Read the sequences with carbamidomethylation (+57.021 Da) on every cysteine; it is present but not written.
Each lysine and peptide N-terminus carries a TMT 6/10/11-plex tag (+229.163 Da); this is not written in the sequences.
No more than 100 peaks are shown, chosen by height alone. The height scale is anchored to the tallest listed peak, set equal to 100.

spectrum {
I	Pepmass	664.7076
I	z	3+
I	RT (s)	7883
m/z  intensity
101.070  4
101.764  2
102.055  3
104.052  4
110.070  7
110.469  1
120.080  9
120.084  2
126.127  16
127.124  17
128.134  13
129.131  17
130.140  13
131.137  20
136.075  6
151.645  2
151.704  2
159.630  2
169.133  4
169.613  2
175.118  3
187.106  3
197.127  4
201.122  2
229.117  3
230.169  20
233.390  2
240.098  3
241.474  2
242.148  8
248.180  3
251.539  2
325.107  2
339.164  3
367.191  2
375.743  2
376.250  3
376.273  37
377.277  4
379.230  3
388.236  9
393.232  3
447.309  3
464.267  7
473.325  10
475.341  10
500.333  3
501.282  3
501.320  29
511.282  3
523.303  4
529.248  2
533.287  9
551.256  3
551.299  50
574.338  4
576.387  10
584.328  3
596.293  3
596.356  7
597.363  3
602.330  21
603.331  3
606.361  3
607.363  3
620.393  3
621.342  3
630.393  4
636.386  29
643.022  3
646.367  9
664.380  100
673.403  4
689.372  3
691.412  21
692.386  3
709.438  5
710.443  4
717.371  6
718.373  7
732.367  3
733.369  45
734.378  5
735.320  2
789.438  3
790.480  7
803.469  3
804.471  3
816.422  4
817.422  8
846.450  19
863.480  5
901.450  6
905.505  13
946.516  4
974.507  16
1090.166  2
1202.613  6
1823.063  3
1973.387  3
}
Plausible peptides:
  EGSVMLQIDVDTVK (0.99)
PTMs: only the fixed ones
Molecular formula: C81[13C]8H152N18[15N]2O28S
Calculated mass: 1991.1015 Da
Mass error: -0.3 ppm
Bond coverage: 10 of 13
Protein's organism: Felis catus
Residues whose order the peaks leave open: E1-V4
Explained peaks:
- y1, 376.27
- y2, 475.34
- y3, 576.39
- y4, 691.41
- y5, 790.48
- y6, 905.51
- b4, 602.33
- b5, 733.37
- b6, 846.45
- b7, 974.51
- b9, 1202.61
- y4-H2O, 673.40
- y7-NH3 2+, 501.28
- a2, 388.24
- a4, 574.34
- a7, 946.52
- Q immonium, 101.07
- E immonium, 102.06
- M immonium, 104.05
- intact tag, 230.17
- tag reporter, 126.13
- tag reporter, 127.12
- tag reporter, 128.13
- tag reporter, 129.13
- tag reporter, 130.14
- tag reporter, 131.14
- y1 M+1, 377.28
- b4 M+1, 603.33
- b5 M+1, 734.38
Another precursor seems to contribute: VSWDPSPSPVLGYK (3+), giving y3 596.36, y4 709.44, b4 717.37, b6 901.45

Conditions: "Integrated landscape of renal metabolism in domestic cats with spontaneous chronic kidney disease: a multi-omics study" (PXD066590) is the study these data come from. The biological material was derived from Felis catus. Conditions of this sample: material: kidney cortex. For digestion, trypsin was used. MS instrument: Orbitrap Fusion Lumos.